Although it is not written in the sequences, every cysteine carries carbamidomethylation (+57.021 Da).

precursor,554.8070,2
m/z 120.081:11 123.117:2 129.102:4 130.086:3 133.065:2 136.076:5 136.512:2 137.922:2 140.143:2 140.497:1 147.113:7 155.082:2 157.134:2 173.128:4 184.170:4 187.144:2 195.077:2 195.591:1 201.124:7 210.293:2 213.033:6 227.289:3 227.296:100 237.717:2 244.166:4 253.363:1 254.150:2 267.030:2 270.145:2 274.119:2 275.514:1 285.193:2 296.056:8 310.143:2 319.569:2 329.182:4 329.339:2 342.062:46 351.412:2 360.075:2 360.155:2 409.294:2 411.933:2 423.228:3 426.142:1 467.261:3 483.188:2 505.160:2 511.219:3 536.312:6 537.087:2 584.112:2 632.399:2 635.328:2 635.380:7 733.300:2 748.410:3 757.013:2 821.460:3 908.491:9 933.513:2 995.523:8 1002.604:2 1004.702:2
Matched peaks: 908.49: y7, 995.52: y8, 201.12: b2, 147.11: y1, 635.38: y5, 536.31: y4, 173.13: a2, 129.10: y1-H2O, 821.46: y6, 423.23: y3, 130.09: y1-NH3, 270.15: b3-H2O, 310.14: y2
Likeliest peptide: LSSWVLLM[Dioxidation]K - 90%
Mods: dioxidation on M8
Formula: C51H85N11O14S
Precursor error: -0.3 ppm
Matched intensity: 20%
Taxon: Homo sapiens

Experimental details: organism=Homo sapiens. The peptides result from digestion with trypsin. Fragmentation by HCD; spectra measured on Orbitrap Exploris 480.